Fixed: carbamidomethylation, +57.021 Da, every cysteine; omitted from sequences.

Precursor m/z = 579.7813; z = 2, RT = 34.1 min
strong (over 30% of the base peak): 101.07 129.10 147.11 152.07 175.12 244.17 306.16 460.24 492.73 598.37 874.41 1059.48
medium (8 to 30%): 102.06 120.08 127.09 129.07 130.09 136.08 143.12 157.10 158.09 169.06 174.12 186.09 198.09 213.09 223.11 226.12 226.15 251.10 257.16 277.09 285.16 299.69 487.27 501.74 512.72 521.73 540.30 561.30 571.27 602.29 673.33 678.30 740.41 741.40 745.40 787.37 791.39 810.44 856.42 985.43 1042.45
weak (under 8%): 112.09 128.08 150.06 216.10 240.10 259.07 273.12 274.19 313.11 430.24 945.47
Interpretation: VGQSNADGWPK, firm, 99%
Mods: none
Chemical formula: C50H75N15O17
Matched intensity: 53%
Bonds covered: 10 of 10
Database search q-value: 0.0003
Order taken from the database: none
Peak assignments:
| m/z | ion |
|---|---|
| 101.07 | Imm-Q |
| 129.10 | a2 |
| 130.09 | y1-NH3 |
| 147.11 | y1 |
| 157.10 | b2 |
| 158.09 | int. GQ-CO |
| 186.09 | int. GQ |
| 198.09 | int. QS-H2O |
| 216.10 | int. QS |
| 226.15 | y2-H2O |
| 244.17 | y2 |
| 257.16 | a3 |
| 273.12 | int. GQS |
| 285.16 | b3 |
| 430.24 | y3 |
| 487.27 | y4 |
| 492.73 | y9-H2O++ |
| 501.74 | y9++ |
| 521.73 | y10-NH3++ |
| 571.27 | precursor-NH3++ |
| 602.29 | y5 |
| 673.33 | y6 |
| 787.37 | y7 |
| 874.41 | y8 |
| 985.43 | y9-NH3 |
| 1042.45 | y10-NH3 |
| 1059.48 | y10 |

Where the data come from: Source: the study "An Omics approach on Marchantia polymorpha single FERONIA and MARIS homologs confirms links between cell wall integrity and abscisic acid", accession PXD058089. Sample from Marchantia polymorpha. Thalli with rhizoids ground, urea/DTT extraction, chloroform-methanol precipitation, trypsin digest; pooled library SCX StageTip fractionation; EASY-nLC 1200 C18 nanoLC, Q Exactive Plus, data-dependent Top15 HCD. Sample details: run type: fraction series; material: thallus with rhizoids; pooled conditions: Tak-1, Tak-2, Mpfer-1, Mpmri-1; extract: strong cation exchange fractionation; fraction: SCX fraction 5. The proteins were cleaved with trypsin. MS/MS on Q Exactive Plus, fragmentation by HCD.